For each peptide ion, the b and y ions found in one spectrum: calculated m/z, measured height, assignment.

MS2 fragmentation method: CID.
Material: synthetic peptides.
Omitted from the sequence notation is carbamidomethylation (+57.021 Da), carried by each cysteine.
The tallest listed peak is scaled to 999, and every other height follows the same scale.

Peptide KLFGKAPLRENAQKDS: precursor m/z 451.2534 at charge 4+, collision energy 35
175.090 2 y3^2
192.129 1 b5^3
195.131 2 b3^2
215.808 2 b6^3
221.077 23 y2
239.119 10 y4^2
242.186 13 b2
248.159 1 b7^3
274.637 7 y5^2
287.689 19 b5^2
323.208 92 b6^2
331.659 4 y6^2
349.172 26 y3
354.184 9 y9^3
380.901 59 b10^3
386.535 32 y10^3
389.255 16 b3
396.180 14 y7^2
428.276 46 b8^2
442.594 286 b12^3
446.276 1 b4
452.913 5 y12^3
471.920 39 y13^3
474.231 28 y8^2
477.230 22 y4
485.281 10 b13^3
506.327 12 b9^2
527.979 57 b14^3
530.773 189 y9^2
548.267 28 y5
558.637 999 y15^3
570.848 109 b10^2
574.371 178 b5
579.299 743 y10^2
614.818 190 y11^2
645.408 54 b6
662.310 12 y6
663.388 31 b12^2
678.865 5 y12^2
707.376 64 y13^2
727.417 64 b13^2
742.461 1 b7
780.910 3 y14^2
791.353 4 y7
791.465 4 b14^2
855.545 1 b8
947.454 2 y8
1011.646 1 b9
1060.538 1 y9
1157.591 1 y10
1325.769 1 b12

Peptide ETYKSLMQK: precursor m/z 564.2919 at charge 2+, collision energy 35
231.098 53 b2
260.152 101 y4^2
275.171 148 y2
305.148 14 b5^2
361.690 31 b6^2
394.161 205 b3
406.212 242 y3
427.210 37 b7^2
449.247 509 y7^2
499.771 999 y8^2
519.296 299 y4
522.256 155 b4
606.328 876 y5
609.288 32 b5
722.372 87 b6
734.423 292 y6
853.412 138 b7
897.486 215 y7
981.471 534 b8
998.534 92 y8

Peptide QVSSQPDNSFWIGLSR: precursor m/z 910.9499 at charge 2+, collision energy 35
262.151 18 y2
315.166 8 b3
375.235 22 y3
402.198 20 b4
432.257 258 y4
483.264 1 y8^2
530.257 75 b5
540.285 6 y9^2
545.341 148 y5
597.799 5 y10^2
627.310 1 b6
646.325 77 y11^2
710.354 39 y12^2
731.420 164 y6
742.337 19 b7
797.386 113 y14^2
846.921 31 y15^2
856.380 60 b8
878.488 92 y7
943.412 10 b9
965.520 71 y8
1079.563 55 y9
1090.480 20 b10
1194.590 15 y10
1276.559 40 b11
1291.643 999 y11
1389.643 70 b12
1419.702 42 y12
1446.665 9 b13
1506.734 37 y13
1559.749 28 b14
1593.766 51 y14
1646.781 13 b15

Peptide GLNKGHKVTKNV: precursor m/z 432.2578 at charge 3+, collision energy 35
171.113 95 b2
231.140 16 y4^2
232.129 60 y2
235.640 4 b5^2
285.156 26 b3
304.169 63 b6^2
344.721 450 y6^2
360.224 63 y3
368.217 951 b7^2
413.251 177 b4
417.751 999 b8^2
441.761 121 y8^2
461.272 253 y4
470.272 34 b5
532.322 378 b10^2
560.340 537 y5
562.830 671 y10^2
607.331 349 b6
688.435 81 y6
825.494 13 y7
834.494 20 b8
882.516 16 y8
935.542 7 b9

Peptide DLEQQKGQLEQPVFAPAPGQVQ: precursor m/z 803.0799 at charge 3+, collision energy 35
229.118 8 b2
246.145 12 y2
358.161 12 b3
374.203 6 y3
400.201 9 b7^2
431.225 5 y4
464.230 3 b8^2
486.219 14 b4
520.772 18 b9^2
528.278 330 y5
585.293 64 b10^2
614.278 23 b5
649.323 61 b11^2
696.367 182 y7
697.849 105 b12^2
742.373 35 b6
747.383 131 b13^2
767.405 201 y8
820.918 180 b14^2
856.436 326 b15^2
897.481 21 y17^2
914.473 89 y9
927.453 58 b8
940.481 719 b17^2
961.510 19 y18^2
1013.541 11 y10
1017.518 38 b19^2
1025.539 31 y19^2
1040.537 37 b9
1081.547 268 b20^2
1090.061 112 y20^2
1110.594 73 y11
1131.082 999 b21^2
1169.580 38 b10
1238.653 17 y12
1297.638 46 b11
1367.695 7 y13
1394.691 1 b12
1493.759 4 b13
1640.828 2 b14
1711.865 4 b15
1879.955 5 b17